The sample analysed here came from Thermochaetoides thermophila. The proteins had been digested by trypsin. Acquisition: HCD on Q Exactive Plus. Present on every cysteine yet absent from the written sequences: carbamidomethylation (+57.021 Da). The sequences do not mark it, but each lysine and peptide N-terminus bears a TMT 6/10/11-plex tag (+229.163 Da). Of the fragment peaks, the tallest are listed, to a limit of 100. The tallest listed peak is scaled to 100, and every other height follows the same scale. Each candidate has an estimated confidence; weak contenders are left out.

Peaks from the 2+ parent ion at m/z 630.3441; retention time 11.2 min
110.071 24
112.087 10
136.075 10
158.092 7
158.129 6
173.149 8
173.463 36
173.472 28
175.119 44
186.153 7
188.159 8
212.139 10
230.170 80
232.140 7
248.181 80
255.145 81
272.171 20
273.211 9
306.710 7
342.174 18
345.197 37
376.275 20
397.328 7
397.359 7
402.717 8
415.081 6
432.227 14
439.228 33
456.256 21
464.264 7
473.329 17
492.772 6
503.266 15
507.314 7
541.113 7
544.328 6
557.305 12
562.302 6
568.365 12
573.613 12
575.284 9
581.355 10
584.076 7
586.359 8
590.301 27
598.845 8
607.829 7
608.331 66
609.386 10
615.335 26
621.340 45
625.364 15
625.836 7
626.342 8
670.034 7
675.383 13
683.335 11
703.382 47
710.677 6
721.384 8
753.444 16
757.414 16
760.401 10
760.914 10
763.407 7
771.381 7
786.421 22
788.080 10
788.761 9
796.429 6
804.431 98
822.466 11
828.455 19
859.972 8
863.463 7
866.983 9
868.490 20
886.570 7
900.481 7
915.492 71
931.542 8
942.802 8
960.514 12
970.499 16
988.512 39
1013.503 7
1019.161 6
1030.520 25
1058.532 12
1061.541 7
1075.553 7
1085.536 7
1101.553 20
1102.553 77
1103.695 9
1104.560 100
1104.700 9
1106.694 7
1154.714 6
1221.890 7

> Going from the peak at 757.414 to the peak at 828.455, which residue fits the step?
A difference of 71.041 is observed; it matches alanine (A), residue mass 71.037.

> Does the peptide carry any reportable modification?
Nope.

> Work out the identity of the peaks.
imm. R-NH3 = 112.09; y_1-NH3 = 158.09; y_1 = 175.12; intact tag = 230.17; y_2-NH3 = 255.15; y_2 = 272.17; y_3-NH3 = 342.17; b_1 = 345.20; b_2 = 432.23; y_4-NH3 = 439.23; y_4 = 456.26; b_3 = 503.27; y_5 = 557.31; a_4 = 562.30; b_4 = 590.30; precursor-H2O(2+) = 621.34; a_5 = 675.38; b_5 = 703.38; y_7 = 757.41; b_6-H2O = 786.42; b_6 = 804.43; y_8 = 828.46; y_9 = 915.49; a_8 = 960.51; b_8-H2O = 970.50; b_8 = 988.51

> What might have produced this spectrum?
DSASLTPSPR [99%]